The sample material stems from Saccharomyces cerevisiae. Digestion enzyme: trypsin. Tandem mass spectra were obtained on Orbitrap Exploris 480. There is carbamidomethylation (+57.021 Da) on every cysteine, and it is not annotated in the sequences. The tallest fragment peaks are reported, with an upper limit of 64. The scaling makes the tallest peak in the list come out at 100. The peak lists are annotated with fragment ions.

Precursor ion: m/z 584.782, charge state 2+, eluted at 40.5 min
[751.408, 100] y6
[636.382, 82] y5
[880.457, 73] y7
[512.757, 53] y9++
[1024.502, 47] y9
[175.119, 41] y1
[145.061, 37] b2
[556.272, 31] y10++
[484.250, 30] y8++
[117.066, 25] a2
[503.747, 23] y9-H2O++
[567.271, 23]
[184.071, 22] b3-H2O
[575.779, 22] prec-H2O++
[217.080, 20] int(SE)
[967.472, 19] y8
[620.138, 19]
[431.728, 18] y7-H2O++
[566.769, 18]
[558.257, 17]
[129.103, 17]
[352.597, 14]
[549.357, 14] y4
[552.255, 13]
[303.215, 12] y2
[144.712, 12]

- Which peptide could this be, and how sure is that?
  GSGSEDSFVKR (0.99)